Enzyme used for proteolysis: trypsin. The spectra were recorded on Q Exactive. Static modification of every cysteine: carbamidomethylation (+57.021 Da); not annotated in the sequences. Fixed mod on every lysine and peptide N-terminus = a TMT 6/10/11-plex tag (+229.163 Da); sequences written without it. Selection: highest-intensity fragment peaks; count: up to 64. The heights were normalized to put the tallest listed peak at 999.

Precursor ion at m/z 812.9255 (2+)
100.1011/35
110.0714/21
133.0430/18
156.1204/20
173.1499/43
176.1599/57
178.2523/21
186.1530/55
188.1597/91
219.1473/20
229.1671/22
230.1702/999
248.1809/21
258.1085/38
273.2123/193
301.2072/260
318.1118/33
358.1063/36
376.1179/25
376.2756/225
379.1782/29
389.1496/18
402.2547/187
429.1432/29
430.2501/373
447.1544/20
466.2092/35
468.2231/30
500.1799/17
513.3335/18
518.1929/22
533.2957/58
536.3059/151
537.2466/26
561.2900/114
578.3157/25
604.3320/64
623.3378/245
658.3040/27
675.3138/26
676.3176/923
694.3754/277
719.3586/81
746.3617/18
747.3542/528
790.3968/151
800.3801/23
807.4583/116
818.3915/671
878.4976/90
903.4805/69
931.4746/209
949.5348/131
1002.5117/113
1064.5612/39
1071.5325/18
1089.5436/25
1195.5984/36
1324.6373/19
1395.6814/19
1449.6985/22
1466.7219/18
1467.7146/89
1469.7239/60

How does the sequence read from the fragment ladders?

With m/z 812.9255 and charge 2+, the precursor has a neutral mass of 1623.836 Da.

y-ion ladder, read starting at the C-terminus, from H2O plus a proton (19.018):
y1 376.2756: +357.2578 = K(+229.16)
y2 536.3059: +160.0303 = C(+57.02)
y3 623.3378: +87.0319 = S
y4 694.3754: +71.0376 = A
y5 807.4583: +113.0829 = L/I
y6 878.4976: +71.0393 = A
y7 949.5348: +71.0372 = A
y8 1064.5612: +115.0264 = D
y9 1195.5984: +131.0372 = M
y10 1324.6373: +129.0389 = E
Gap from the last y ion to MH+: 300.21 = A with the terminal +229.16

b series, reading in from the N-terminus, initial value a proton (1.007):
b1 301.2072: +300.1999 = A with the terminal +229.16
b2 430.2501: +129.0429 = E
b3 561.2900: +131.0399 = M
b4 676.3176: +115.0276 = D
b5 747.3542: +71.0366 = A
b6 818.3915: +71.0373 = A
b7 931.4746: +113.0831 = L/I
b8 1002.5117: +71.0371 = A
b9 1089.5436: +87.0319 = S
Difference between MH+ less water and the last b ion: 517.29 = a gap consistent with C(+57.02) + K(+229.16)

The matching peptide is AEMDAAIASCK; 1623.837 Da is its calculated mass. The mass differences alone cannot distinguish L from I.

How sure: 99%
What each peak is:
m/z 133.04: immonium C(cam)
m/z 230.17: whole tag
m/z 258.11: internal DAA
m/z 273.21: a1+
m/z 301.21: b1+
m/z 318.11: internal MDA
m/z 358.11: internal EMD-H2O
m/z 376.12: internal EMD
m/z 376.28: y1+
m/z 389.15: internal MDAA
m/z 402.25: a2+
m/z 430.25: b2+
m/z 447.15: internal EMDA
m/z 533.30: a3+
m/z 536.31: y2+
m/z 561.29: b3+
m/z 623.34: y3+
m/z 658.30: b4-H2O+
m/z 676.32: b4+
m/z 694.38: y4+
m/z 719.36: a5+
m/z 747.35: b5+
m/z 790.40: a6+
m/z 800.38: b6-H2O+
m/z 807.46: y5+
m/z 818.39: b6+
m/z 878.50: y6+
m/z 903.48: a7+
m/z 931.47: b7+
m/z 949.53: y7+
m/z 1002.51: b8+
m/z 1064.56: y8+
m/z 1071.53: b9-H2O+
m/z 1089.54: b9+
m/z 1195.60: y9+
m/z 1324.64: y10+